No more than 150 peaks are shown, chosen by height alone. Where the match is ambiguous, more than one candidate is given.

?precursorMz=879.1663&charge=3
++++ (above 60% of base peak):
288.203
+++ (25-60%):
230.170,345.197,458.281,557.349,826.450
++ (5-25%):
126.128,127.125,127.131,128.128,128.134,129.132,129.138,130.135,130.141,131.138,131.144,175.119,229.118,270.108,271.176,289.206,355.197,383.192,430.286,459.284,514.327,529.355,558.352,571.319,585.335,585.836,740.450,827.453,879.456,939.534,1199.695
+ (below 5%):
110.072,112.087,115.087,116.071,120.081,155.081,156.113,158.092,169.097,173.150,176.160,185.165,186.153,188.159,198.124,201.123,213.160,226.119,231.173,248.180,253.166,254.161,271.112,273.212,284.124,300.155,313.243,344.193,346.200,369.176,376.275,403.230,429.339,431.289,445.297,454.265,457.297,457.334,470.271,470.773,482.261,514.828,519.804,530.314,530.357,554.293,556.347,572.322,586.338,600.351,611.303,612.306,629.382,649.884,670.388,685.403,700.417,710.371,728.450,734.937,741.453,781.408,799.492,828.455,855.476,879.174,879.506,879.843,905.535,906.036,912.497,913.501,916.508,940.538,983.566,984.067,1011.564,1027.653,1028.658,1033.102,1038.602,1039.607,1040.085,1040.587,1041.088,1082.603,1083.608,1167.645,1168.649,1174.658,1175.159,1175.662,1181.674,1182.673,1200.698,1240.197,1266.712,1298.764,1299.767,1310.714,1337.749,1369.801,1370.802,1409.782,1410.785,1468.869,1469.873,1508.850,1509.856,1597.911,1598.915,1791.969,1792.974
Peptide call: (tmt)-DIVPGDIVEVAVGDK(tmt)VPADIR
Assignment confidence: toss-up, 60%
Competing matches: (tmt)-DIVPGDIVEVAVGDK(tmt)VPADLR [long shot, 35%]
The I/L forms fit the peaks equally well.
Peak assignments (top candidate): 175.119 y1, 288.203 y2, 403.230 y3, 571.319 y5, 670.388 y6, 1027.653 y7, 514.327 y7(2+), 1199.695 y9, 600.351 y9(2+), 1298.764 y10, 649.884 y10(2+), 1369.801 y11, 685.403 y11(2+), 1468.869 y12, 734.937 y12(2+), 1597.911 y13, 905.535 y15(2+), 1040.085 y18(2+), 345.197 b1, 458.281 b2, 557.349 b3, 826.450 b6, 939.534 b7, 1038.602 b8, 1167.645 b9, 1266.712 b10, 1337.749 b11, 983.566 b15(2+), 1033.102 b16(2+), 1174.658 b19(2+), 158.092 y1-NH3, 271.176 y2-NH3, 554.293 y5-NH3, 1181.674 y9-H2O, 430.286 a2, 529.355 a3, 879.174 p(3+), 155.081 int PG, 169.097 int PA, 185.165 int IV-CO, 201.123 int DI-CO, 213.160 int IV, 229.118 int DI, 270.108 int PGD, 284.124 int PAD, 300.155 int EVA, 369.176 int VPGD, 383.192 int PGDI, 429.339 int K(tmt)V-CO, 457.334 int K(tmt)V, 482.261 int PGDIV, 530.314 int GDK(tmt), 611.303 int PGDIVE, 629.382 int VGDK(tmt), 112.087 imm. R-NH3, 230.170 whole tag, 126.128 tag reporter, 127.125 tag reporter, 127.131 tag reporter, 128.128 tag reporter, 128.134 tag reporter, 129.132 tag reporter, 129.138 tag reporter, 130.135 tag reporter, 130.141 tag reporter, 131.138 tag reporter, 131.144 tag reporter, 231.173 whole tag M+1, 271.112 int PGD M+1, 289.206 y2 M+1, 346.200 b1 M+1, 431.289 a2 M+1, 459.284 b2 M+1, 514.828 y7(2+) M+1, 530.357 a3 M+1, 558.352 b3 M+1, 572.322 y5 M+1, 612.306 int PGDIVE M+1, 827.453 b6 M+1, 828.455 b6 M+2, 879.506 p(3+) M+1, 879.843 p(3+) M+2, 906.036 y15(2+) M+1, 940.538 b7 M+1, 984.067 b15(2+) M+1, 1028.658 y7 M+1, 1039.607 b8 M+1, 1040.587 y18(2+) M+1, 1041.088 y18(2+) M+2, 1168.649 b9 M+1, 1175.159 b19(2+) M+1, 1175.662 b19(2+) M+2, 1182.673 y9-H2O M+1, 1200.698 y9 M+1, 1299.767 y10 M+1, 1370.802 y11 M+1, 1469.873 y12 M+1, 1598.915 y13 M+1

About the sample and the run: The sample was taken from Equus caballus. Conditions of this sample: strain: Thoroughbred; material: gluteus medius muscle; mixed groups: 5 RER-susceptible and 5 control horses in one TMT11 multiplex. The proteins underwent trypsin digestion. The instrument used was Q Exactive HF.